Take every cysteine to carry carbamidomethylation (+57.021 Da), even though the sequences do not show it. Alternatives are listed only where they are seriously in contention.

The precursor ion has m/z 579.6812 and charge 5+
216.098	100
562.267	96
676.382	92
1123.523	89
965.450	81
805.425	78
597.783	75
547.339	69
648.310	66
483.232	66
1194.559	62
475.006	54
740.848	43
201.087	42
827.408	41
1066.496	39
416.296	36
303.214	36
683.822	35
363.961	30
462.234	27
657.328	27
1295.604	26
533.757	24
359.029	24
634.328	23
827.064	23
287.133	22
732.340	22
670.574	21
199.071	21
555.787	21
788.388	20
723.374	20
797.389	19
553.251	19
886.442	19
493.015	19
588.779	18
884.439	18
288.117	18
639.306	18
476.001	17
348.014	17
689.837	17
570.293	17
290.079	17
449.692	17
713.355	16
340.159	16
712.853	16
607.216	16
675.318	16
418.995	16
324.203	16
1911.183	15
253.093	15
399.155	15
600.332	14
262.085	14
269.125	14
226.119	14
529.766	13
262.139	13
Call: SQAETGEIKGHYLNATAGTCEEMIKR [toss-up]; else SQAETGEIKGHYLNATAGTCEEMLKR [toss-up]
Neutral mass: 2893.370 Da
Explained peaks under the best match: {"199.071": "b2-NH3", "201.087": "internal AE", "216.098": "b2", "262.085": "internal TC", "269.125": "b3-H2O", "287.133": "b3", "288.117": "internal ETG", "290.079": "internal CE", "303.214": "y2", "399.155": "b4-NH3", "416.296": "y3", "462.234": "internal YLNA", "483.232": "y7 2+", "533.757": "y8 2+", "547.339": "y4", "553.251": "y9-H2O 2+", "562.267": "y9 2+", "588.779": "y10-H2O 2+", "597.783": "y10 2+", "639.306": "y11-H2O 2+", "648.310": "y11 2+", "675.318": "y12-NH3 2+", "676.382": "y5", "683.822": "y12 2+", "732.340": "y13-NH3 2+", "740.848": "y13 2+", "788.388": "y6-NH3", "797.389": "y14 2+", "805.425": "y6", "827.064": "y22 3+", "886.442": "b17 2+", "965.450": "y7", "1066.496": "y8", "1123.523": "y9", "1194.559": "y10", "1295.604": "y11"}

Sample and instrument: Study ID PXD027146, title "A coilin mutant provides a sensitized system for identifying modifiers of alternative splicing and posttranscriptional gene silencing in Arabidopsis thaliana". Sample species: Arabidopsis thaliana. Sample conditions: strain: Col-0; material: seedlings; time: 2 weeks old. The digestion used trypsin. Instrument used: Q Exactive. Fragmentation used: HCD.